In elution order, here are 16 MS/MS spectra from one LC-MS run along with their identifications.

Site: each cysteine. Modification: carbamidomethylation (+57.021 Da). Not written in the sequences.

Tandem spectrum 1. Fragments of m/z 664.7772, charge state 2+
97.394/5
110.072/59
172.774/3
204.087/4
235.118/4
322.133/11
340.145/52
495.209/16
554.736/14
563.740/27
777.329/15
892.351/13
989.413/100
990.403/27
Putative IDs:
1) MAHPDGECANAR [probable]
PTMs: only the fixed ones; Formula: C51H81N19O19S2; Theoretical neutral mass: 1327.5398 Da; Neutral mass: 1327.540 Da
Annotated peaks: 989.413 (y9+), 110.072 (imm(H)), 340.145 (b3+), 563.740 (y10++), 495.209 (y9++), 777.329 (y7+), 554.736 (y10-H2O++), 892.351 (y8+), 322.133 (b3-H2O+), 235.118 (int. HP)

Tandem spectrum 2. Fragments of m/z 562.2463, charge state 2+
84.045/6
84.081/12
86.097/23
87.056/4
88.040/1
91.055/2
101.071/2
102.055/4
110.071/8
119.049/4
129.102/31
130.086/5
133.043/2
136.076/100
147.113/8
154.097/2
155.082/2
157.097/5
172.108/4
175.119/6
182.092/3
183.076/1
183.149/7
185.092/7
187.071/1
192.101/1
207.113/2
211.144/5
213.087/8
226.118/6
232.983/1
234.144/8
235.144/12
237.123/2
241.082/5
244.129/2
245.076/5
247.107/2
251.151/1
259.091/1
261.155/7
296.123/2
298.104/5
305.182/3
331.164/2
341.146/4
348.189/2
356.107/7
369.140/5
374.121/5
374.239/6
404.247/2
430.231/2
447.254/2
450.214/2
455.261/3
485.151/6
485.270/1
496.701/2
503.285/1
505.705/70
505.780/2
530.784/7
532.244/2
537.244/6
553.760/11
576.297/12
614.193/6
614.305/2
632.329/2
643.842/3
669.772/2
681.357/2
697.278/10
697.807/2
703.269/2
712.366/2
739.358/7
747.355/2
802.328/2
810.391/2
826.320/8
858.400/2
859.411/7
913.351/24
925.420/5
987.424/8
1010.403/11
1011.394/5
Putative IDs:
1) IPSECSSGMR [secure]
PTMs: only the fixed ones; Formula: C43H74N14O17S2; Theoretical neutral mass: 1122.4798 Da; Neutral mass: 1122.478 Da
Annotated peaks: 505.705 (y9++), 913.351 (y8+), 86.097 (imm(L/I)), 1010.403 (y9+), 697.278 (y6+), 826.320 (y7+), 183.149 (a2+), 84.045 (imm(E-H2O)), 537.244 (y5+), 175.119 (y1+), 211.144 (b2+), 102.055 (imm(E)), 450.214 (y4+), 496.701 (y9-H2O++), 133.043 (imm(C(cam)))

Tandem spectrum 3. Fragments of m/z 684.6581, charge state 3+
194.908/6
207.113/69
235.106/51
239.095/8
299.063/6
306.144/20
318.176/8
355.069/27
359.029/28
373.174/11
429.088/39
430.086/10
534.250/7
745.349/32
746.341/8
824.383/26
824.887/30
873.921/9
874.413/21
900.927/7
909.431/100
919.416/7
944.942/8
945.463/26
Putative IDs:
1) YAAVVRPSSSDSSPNSEGNK [probable]
PTMs: none; Formula: C84H134N26O34; Theoretical neutral mass: 2050.9556 Da; Neutral mass: 2050.952 Da
Annotated peaks: 909.431 (y18++), 207.113 (a2+), 235.106 (b2+), 745.349 (y7+), 824.887 (y16++ M+1), 824.383 (y16++), 306.144 (b3+), 373.174 (y7++), 873.921 (y17++), 944.942 (y19++), 318.176 (y3+), 900.927 (y18-NH3++), 919.416 (y9+), 534.250 (y5+)

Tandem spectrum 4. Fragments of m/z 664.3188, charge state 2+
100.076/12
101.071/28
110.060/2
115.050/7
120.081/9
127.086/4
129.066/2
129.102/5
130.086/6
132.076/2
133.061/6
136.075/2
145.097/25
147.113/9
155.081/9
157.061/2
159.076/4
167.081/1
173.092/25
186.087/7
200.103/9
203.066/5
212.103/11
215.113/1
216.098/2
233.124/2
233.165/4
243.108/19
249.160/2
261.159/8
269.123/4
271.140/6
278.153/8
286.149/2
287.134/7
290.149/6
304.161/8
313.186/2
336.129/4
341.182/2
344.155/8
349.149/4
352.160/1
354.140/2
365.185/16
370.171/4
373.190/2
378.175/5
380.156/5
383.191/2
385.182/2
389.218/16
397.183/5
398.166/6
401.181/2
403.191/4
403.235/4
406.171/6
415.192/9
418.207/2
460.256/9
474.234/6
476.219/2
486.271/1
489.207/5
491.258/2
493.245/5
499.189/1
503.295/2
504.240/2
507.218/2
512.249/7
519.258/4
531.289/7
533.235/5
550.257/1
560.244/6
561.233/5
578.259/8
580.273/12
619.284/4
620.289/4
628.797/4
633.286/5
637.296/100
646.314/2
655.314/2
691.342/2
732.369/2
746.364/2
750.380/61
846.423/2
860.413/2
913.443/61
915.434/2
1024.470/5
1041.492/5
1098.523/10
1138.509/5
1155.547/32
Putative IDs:
1) ATGGQYIGSQSMK [secure]
PTMs: none; Formula: C55H90N16O20S; Theoretical neutral mass: 1326.6238 Da; Neutral mass: 1326.623 Da
Annotated peaks: 637.296 (y6+), 750.380 (y7+), 913.443 (y8+), 1155.547 (y11+), 101.071 (imm(Q)), 145.097 (a2+), 173.092 (b2+), 243.108 (int. GGQ), 365.185 (y3+), 580.273 (y5+), 212.103 (b3-H2O+), 1098.523 (y10+), 155.081 (b2-H2O+), 415.192 (b5+), 147.113 (y1+), 278.153 (y2+), 344.155 (int. TGGQ), 578.259 (b6+), 115.050 (int. GG), 512.249 (y9-H2O++), 287.134 (b4+), 186.087 (int. GQ), 398.166 (b5-NH3+), 406.171 (int. GGQY), 560.244 (b6-H2O+), 130.086 (y1-NH3+), 397.183 (b5-H2O+), 129.102 (y1-H2O+), 493.245 (y4+), 561.233 (b6-NH3+), 1024.470 (y9-NH3+), 1138.509 (y11-NH3+), 1041.492 (y9+), 628.797 (y12++), 159.076 (int. TG), 620.289 (y12-NH3++), 269.123 (b4-H2O+), 349.149 (int. GQY), 619.284 (y6-H2O+), 216.098 (int. SQ), 136.075 (imm(Y)), 691.342 (b7+), 476.219 (y4-NH3+), 655.314 (p-H2O++), 732.369 (y7-H2O+), 550.257 (a6+)

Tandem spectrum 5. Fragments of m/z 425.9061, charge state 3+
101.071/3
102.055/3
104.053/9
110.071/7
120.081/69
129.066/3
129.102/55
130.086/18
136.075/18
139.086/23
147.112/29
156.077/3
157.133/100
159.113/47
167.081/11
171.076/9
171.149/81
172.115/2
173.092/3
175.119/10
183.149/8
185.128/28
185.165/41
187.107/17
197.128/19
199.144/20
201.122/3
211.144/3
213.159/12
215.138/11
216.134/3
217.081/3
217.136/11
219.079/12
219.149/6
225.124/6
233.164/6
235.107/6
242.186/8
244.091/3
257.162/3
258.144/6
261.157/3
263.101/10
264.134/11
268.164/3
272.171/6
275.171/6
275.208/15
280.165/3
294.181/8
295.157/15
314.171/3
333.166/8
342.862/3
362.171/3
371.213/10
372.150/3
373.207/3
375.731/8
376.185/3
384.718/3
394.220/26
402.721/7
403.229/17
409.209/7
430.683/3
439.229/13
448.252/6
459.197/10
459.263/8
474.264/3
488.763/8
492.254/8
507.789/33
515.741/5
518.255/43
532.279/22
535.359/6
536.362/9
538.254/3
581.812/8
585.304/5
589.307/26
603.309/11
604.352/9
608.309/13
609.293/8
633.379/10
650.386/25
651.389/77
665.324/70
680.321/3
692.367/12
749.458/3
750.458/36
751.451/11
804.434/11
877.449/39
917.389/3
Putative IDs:
1) IVSVGQYRPEK [secure]
PTMs: none; Formula: C57H94N16O17; Theoretical neutral mass: 1274.6983 Da; Neutral mass: 1274.696 Da
Annotated peaks: 129.102 (y1-H2O+), 185.165 (a2+), 877.449 (y7+), 147.112 (y1+), 532.279 (y9++), 130.086 (y1-NH3+), 136.075 (imm(Y)), 187.107 (y3++), 439.229 (y7++), 692.367 (y5+), 213.159 (b2+), 488.763 (y8++), 581.812 (y10++), 258.144 (y2-H2O+), 102.055 (imm(E)), 101.071 (imm(Q)), 373.207 (y3+)

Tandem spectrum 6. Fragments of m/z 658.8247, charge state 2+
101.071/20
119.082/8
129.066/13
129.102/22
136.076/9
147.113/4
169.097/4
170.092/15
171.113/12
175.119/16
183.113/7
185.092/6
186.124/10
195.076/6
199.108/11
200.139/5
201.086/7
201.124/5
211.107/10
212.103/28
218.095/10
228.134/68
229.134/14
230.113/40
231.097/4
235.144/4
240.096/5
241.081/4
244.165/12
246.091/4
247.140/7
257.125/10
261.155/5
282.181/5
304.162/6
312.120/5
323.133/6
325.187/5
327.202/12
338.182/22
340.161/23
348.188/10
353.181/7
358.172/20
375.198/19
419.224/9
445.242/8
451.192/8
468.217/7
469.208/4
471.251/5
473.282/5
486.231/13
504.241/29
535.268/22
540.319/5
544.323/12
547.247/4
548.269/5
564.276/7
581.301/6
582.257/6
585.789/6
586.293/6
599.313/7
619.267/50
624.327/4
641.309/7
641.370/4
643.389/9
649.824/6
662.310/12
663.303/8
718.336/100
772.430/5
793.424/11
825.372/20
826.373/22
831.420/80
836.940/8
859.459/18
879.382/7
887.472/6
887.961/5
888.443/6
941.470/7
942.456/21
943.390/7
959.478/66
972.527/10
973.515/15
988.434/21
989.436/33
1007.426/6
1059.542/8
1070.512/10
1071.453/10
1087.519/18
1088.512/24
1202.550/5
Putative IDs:
1) GATQQIVDEAER [secure]
PTMs: none; Formula: C53H89N17O22; Theoretical neutral mass: 1315.6368 Da; Neutral mass: 1315.635 Da
Annotated peaks: 718.336 (y6+), 831.420 (y7+), 959.478 (y8+), 619.267 (y5+), 230.113 (b3+), 504.241 (y4+), 212.103 (b3-H2O+), 340.161 (b4-H2O+), 535.268 (y9-H2O++), 942.456 (b9+), 101.071 (a2+), 358.172 (b4+), 375.198 (y3+), 175.119 (y1+), 486.231 (b5+), 129.066 (b2+), 1070.512 (y9-NH3+), 257.125 (int. QQ), 468.217 (b5-H2O+), 201.086 (int. EA), 941.470 (y8-H2O+), 599.313 (b6+), 649.824 (p-H2O++), 586.293 (y10-H2O++ M+1), 304.162 (y2+), 585.789 (y10-H2O++), 581.301 (b6-H2O+), 469.208 (b5-NH3+)
Looks chimeric with: INVYYNEASGGK, charge 2, m/z 657.82; its peaks: 147.113 (y1+), 228.134 (b2+), 261.155 (y3+), 327.202 (b3+), 348.188 (y4+), 419.224 (y5+), 548.269 (y6+), 662.310 (y7+), 825.372 (y8+), 988.434 (y9+)

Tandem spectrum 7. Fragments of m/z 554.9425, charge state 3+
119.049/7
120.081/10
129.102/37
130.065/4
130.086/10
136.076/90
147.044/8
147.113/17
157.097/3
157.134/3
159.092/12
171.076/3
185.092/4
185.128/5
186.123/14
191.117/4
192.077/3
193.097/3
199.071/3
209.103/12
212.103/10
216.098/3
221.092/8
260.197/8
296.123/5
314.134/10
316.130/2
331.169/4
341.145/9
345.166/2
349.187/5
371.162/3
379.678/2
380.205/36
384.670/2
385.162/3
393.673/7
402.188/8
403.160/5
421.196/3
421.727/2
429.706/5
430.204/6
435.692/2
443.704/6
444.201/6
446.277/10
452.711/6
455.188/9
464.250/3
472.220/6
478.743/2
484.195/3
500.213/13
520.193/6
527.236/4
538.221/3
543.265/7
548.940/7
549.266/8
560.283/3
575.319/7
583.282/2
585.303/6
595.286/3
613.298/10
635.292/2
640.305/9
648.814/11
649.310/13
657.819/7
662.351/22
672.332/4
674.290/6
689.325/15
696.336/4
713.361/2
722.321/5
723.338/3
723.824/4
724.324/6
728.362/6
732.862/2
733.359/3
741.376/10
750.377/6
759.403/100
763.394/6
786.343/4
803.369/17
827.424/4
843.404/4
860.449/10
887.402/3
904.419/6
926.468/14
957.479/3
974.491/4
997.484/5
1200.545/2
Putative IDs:
1) YGKPNENTPSEWLK [secure]
PTMs: none; Formula: C75H111N19O24; Theoretical neutral mass: 1661.8049 Da; Neutral mass: 1661.806 Da
Annotated peaks: 759.403 (y6+), 136.076 (imm(Y)), 129.102 (y1-H2O+), 380.205 (y6++), 662.351 (y5+), 803.369 (b7+), 147.113 (y1+), 689.325 (b6+), 186.123 (int. GK), 500.213 (int. PSEW), 649.310 (y11-NH3++), 159.092 (imm(W)), 648.814 (y11-H2O++), 446.277 (y3+), 860.449 (y7+), 741.376 (y13-H2O++), 314.134 (int. PSE), 212.103 (int. PN), 130.086 (y1-NH3+), 613.298 (int. PSEWL), 455.188 (int. PNEN), 341.145 (int. PNE), 549.266 (p-NH3+++), 402.188 (b7++), 221.092 (b2+), 260.197 (y2+), 548.940 (p-H2O+++), 575.319 (y4+), 657.819 (y11++), 393.673 (b7-NH3++), 444.201 (b8-NH3++), 904.419 (b8+), 443.704 (b8-H2O++), 452.711 (b8++), 750.377 (y13++), 296.123 (int. PSE-H2O), 349.187 (b3+), 403.160 (int. SEW), 786.343 (b7-NH3+), 185.092 (int. PS), 974.491 (y8+), 193.097 (a2+), 560.283 (b5+), 216.098 (int. NT), 157.097 (int. PS-CO), 316.130 (int. EW), 345.166 (b6++), 713.361 (y12-NH3++), 421.727 (y7-H2O++), 1200.545 (y10-NH3+), 478.743 (y8-H2O++)

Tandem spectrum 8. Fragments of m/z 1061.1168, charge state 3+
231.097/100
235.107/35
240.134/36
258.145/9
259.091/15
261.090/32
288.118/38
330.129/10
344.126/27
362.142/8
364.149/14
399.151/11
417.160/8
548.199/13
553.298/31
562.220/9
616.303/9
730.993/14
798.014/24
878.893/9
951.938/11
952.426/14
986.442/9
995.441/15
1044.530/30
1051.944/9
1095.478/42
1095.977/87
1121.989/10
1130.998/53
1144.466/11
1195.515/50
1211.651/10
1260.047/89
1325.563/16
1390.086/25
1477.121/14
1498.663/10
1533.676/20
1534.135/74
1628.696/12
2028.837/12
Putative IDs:
1) AYEKPPETKPGEAEDMESEAAEEMETADP [probable]
PTMs: none; Formula: C132H201N31O56S2; Theoretical neutral mass: 3180.3275 Da; Neutral mass: 3180.329 Da
Annotated peaks: 231.097 (y2+), 1260.047 (b23++), 1095.977 (b20++ M+1), 1130.998 (b21++), 1195.515 (b22++), 1095.478 (b20++), 288.118 (int. SEA), 240.134 (int. EK-H2O), 235.107 (b2+), 261.090 (int. ME), 553.298 (int. PPETK), 1044.530 (b9+), 1390.086 (b25++), 1325.563 (b24++), 995.441 (b18++), 259.091 (int. EE), 364.149 (b3+), 330.129 (int. EAE), 1121.989 (b21-H2O++), 258.145 (int. EK), 986.442 (b18-H2O++), 878.893 (b16-NH3++), 417.160 (int. ESEA)

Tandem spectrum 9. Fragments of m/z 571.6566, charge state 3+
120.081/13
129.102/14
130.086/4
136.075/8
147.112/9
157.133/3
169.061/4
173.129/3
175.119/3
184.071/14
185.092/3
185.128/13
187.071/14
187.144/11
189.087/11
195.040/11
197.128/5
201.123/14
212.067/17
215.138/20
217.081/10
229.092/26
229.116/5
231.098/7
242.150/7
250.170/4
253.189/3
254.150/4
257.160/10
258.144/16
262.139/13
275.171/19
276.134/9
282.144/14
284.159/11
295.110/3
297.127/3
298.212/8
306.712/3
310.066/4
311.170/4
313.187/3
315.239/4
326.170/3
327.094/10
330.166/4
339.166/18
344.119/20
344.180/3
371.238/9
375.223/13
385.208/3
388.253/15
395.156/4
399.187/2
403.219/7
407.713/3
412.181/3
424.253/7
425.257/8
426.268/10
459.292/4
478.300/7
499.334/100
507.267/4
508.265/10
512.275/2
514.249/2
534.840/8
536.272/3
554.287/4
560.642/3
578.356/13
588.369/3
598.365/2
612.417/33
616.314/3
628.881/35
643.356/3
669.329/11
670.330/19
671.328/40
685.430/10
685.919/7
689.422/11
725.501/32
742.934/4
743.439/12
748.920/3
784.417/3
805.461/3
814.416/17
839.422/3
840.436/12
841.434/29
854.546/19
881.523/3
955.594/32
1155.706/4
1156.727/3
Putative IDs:
1) NNDITSITEIIPVRK [secure]
PTMs: none; Formula: C74H129N21O25; Theoretical neutral mass: 1711.9468 Da; Neutral mass: 1711.948 Da
Annotated peaks: 499.334 (y4+), 628.881 (y11++), 612.417 (y5+), 955.594 (y8+), 725.501 (y6+), 229.092 (b2+), 344.119 (b3+), 854.546 (y7+), 212.067 (b2-NH3+), 129.102 (y1-H2O+), 578.356 (y10++), 327.094 (b3-NH3+), 147.112 (y1+), 534.840 (y9++), 403.219 (int. TSIT), 478.300 (y8++), 742.934 (y13++), 250.170 (y4++), 130.086 (y1-NH3+), 330.166 (int. DIT), 1155.706 (y10+), 306.712 (y5++), 344.180 (int. ITE), 326.170 (int. ITE-H2O)

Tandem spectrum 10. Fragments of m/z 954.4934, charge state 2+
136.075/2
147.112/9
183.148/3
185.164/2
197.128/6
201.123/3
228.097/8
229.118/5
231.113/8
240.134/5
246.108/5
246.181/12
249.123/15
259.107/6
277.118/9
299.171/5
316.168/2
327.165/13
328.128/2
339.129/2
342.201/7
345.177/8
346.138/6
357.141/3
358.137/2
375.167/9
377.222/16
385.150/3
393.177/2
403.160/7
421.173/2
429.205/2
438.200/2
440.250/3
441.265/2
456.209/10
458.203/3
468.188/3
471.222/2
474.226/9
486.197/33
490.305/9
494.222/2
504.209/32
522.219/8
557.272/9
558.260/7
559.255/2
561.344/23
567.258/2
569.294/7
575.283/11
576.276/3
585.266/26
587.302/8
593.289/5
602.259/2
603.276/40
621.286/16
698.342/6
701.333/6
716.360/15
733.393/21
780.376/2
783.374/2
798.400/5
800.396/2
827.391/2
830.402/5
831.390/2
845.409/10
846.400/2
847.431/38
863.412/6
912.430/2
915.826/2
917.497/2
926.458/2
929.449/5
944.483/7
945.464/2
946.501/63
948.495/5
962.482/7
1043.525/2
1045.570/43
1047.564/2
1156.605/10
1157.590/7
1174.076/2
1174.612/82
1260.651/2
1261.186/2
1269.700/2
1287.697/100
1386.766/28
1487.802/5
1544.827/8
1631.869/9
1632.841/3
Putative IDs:
1) EFSGTVIEVVNGDALMVK [secure]
PTMs: none; Formula: C84H138N20O28S; Theoretical neutral mass: 1906.9710 Da; Neutral mass: 1906.972 Da
Annotated peaks: 1287.697 (y12+), 1174.612 (y11+), 946.501 (y9+), 1045.570 (y10+), 603.276 (b6-H2O+), 847.431 (y8+), 504.209 (b5-H2O+), 1386.766 (y13+), 561.344 (y5+), 733.393 (y7+), 621.286 (b6+), 377.222 (y3+), 716.360 (b7-H2O+), 249.123 (a2+), 246.181 (y2+), 1156.605 (y11-H2O+), 845.409 (b8-H2O+), 1631.869 (y16+), 277.118 (b2+), 490.305 (y4+), 147.112 (y1+), 522.219 (b5+), 1544.827 (y15+), 228.097 (int. SGT-H2O), 345.177 (int. SGTV), 403.160 (b4-H2O+), 342.201 (int. VIE), 1157.590 (b11-H2O+), 962.482 (b9+), 346.138 (b3-H2O+), 259.107 (b2-H2O+), 863.412 (b8+), 593.289 (a6+), 246.108 (int. SGT), 229.118 (int. EV), 830.402 (y8-NH3+), 1487.802 (y14+), 201.123 (int. TV), 494.222 (a5+), 421.173 (b4+), 393.177 (a4+), 358.137 (int. NGDA), 316.168 (int. ALM)

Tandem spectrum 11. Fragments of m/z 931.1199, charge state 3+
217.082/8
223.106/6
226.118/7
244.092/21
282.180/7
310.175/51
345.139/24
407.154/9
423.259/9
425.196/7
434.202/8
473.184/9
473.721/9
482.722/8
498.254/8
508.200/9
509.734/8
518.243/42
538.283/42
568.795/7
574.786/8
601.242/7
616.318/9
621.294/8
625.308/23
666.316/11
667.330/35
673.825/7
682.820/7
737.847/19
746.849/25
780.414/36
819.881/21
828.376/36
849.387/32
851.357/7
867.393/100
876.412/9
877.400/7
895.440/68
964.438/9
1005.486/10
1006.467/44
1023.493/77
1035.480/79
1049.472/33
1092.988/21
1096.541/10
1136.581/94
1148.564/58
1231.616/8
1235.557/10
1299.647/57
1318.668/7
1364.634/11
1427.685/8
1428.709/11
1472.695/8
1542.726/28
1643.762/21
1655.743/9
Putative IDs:
1) ALSHEQNSPALTDQYLQDLEDIYK [secure]
PTMs: none; Formula: C122H187N31O44; Theoretical neutral mass: 2790.3348 Da; Neutral mass: 2790.338 Da
Annotated peaks: 867.393 (b8+), 1136.581 (y9+), 1035.480 (b10+), 1023.493 (y8+), 895.440 (y7+), 1148.564 (b11+), 1299.647 (y10+), 310.175 (y2+), 1006.467 (b18++), 518.243 (b10++), 538.283 (y4+), 828.376 (b15++), 780.414 (y6+), 667.330 (y5+), 849.387 (b8-H2O+), 1542.726 (y12+), 746.849 (b14++), 345.139 (int. TDQ), 625.308 (b12++), 1643.762 (y13+), 819.881 (b15-NH3++), 244.092 (int. DQ), 737.847 (b14-H2O++), 666.316 (b6+), 1364.634 (b13+), 1005.486 (y8-H2O+), 423.259 (y3+), 473.184 (int. DLED), 508.200 (int. TDQY), 876.412 (b16-NH3++), 964.438 (b9+), 1655.743 (b15+), 407.154 (int. DQY), 473.721 (b9-H2O++), 217.082 (int. TD), 509.734 (b10-NH3++), 482.722 (b9++), 1231.616 (b12-H2O+), 498.254 (int. PALTD), 1427.685 (y11+), 574.786 (b11++), 434.202 (b8++), 568.795 (y9++), 673.825 (b13-H2O++), 282.180 (int. PAL), 425.196 (b8-H2O++), 682.820 (b13++)

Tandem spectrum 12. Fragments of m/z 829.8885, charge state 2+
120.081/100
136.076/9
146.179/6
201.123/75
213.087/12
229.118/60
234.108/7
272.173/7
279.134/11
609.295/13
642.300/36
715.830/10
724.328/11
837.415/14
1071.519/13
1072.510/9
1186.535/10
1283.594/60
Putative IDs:
1) DLFPDSFLDANNYK [secure]
PTMs: none; Formula: C76H107N17O25; Theoretical neutral mass: 1657.7624 Da; Neutral mass: 1657.762 Da
Annotated peaks: 120.081 (imm(F)), 201.123 (a2+), 1283.594 (y11+), 229.118 (b2+), 642.300 (y11++), 837.415 (y7+), 609.295 (y5+), 1071.519 (y9+), 213.087 (int. PD), 724.328 (y6+), 715.830 (y12++), 1186.535 (y10+), 136.076 (imm(Y))

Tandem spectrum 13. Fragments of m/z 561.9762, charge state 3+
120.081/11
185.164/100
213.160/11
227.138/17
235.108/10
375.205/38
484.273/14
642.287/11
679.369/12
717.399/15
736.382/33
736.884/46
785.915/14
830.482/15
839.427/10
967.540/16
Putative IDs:
1) LVDFLEHLIQTPMK [probable]
PTMs: none; Formula: C78H126N18O21S; Theoretical neutral mass: 1682.9066 Da; Neutral mass: 1682.907 Da
Annotated peaks: 185.164 (a2+), 736.884 (y12++ M+1), 375.205 (y3+), 736.382 (y12++), 967.540 (b8+), 717.399 (y6+), 830.482 (y7+), 484.273 (b8++), 785.915 (y13++), 213.160 (b2+), 120.081 (imm(F))

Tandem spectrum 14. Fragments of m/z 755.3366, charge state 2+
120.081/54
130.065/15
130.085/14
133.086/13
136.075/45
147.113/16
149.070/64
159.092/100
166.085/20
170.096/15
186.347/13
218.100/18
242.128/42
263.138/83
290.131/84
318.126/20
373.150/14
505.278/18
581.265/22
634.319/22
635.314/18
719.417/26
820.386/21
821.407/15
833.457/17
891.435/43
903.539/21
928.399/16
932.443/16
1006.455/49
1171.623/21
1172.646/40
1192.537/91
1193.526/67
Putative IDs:
1) WMWDAWEGGLMK [secure]
PTMs: none; Formula: C71H96N16O17S2; Theoretical neutral mass: 1508.6581 Da; Neutral mass: 1508.659 Da
Annotated peaks: 159.092 (imm(W)), 1192.537 (y10+), 290.131 (a2+), 1006.455 (y9+), 891.435 (y8+), 634.319 (y6+), 318.126 (b2+), 505.278 (y5+), 147.113 (y1+), 130.085 (y1-NH3+), 373.150 (int. WDA)

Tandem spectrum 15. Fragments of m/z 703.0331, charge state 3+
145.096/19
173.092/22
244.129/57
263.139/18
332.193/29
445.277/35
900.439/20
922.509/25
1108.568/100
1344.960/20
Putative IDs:
1) TAAVWEEIVGESYNIIGQK [probable]
PTMs: none; Formula: C95H147N23O31; Theoretical neutral mass: 2106.0633 Da; Neutral mass: 2106.077 Da
Annotated peaks: 1108.568 (y10+), 244.129 (b3+), 445.277 (y4+), 332.193 (y3+), 173.092 (b2+), 900.439 (b8+), 145.096 (a2+)

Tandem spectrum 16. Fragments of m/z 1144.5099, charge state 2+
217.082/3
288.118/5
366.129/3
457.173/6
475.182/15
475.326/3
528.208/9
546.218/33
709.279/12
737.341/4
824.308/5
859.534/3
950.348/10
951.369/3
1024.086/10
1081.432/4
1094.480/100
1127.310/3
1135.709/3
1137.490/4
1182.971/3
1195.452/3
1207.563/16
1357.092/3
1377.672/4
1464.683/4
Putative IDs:
1) [-17.0265]-QFSEAYDSGLIPMEMVNSMR [probable]
PTMs: cyclisation to pyroglutamate on the N-terminus; Formula: C98H150N24O33S3; Theoretical neutral mass: 2286.9959 Da; Neutral mass: 2287.005 Da
Annotated peaks: 1094.480 (y9+), 546.218 (b5+), 1207.563 (y10+), 475.182 (b4+), 709.279 (b6+), 950.348 (b9-H2O+), 528.208 (b5-H2O+), 457.173 (b4-H2O+), 288.118 (int. SEA), 824.308 (b7+), 1377.672 (y12+), 737.341 (y6+), 1464.683 (y13+), 1081.432 (b10+), 217.082 (int. SE), 366.129 (int. YDS)

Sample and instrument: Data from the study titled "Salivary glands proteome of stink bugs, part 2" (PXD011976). The analysed material came from Nezara viridula. Conditions of this sample: material: salivary glands; sex and stage: mature female; extract: soluble protein extract, trypsin digest. Digest: trypsin. Instrument: Q Exactive Plus.